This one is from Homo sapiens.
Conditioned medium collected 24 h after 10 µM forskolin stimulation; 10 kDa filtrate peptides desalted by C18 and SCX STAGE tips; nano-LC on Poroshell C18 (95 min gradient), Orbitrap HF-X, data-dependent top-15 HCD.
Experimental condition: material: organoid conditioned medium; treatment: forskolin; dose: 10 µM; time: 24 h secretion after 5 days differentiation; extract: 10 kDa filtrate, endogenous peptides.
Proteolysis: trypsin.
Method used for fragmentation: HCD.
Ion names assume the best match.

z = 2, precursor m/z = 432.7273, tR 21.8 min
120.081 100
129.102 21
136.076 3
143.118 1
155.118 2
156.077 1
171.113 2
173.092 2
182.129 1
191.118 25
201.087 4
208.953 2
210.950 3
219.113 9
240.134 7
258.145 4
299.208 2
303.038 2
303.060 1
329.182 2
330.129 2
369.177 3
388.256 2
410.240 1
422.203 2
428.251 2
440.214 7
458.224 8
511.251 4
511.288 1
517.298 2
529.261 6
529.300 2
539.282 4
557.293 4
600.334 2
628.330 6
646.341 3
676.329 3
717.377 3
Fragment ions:
388.256,y3+ +LQK
517.298,y4+ +E
646.341,y5+ +E
717.377,y6+ +A
219.113,b2+ +FA
129.102,y1-H2O+
258.145,y2-NH3+
628.330,y5-H2O+
191.118,a2+
173.092,internal AE-CO
201.087,internal AE
330.129,internal AEE
120.081,immonium F
Possible peptides:
* FAEELQK (80%)
* other (20%)
Precursor neutral mass: 863.440 Da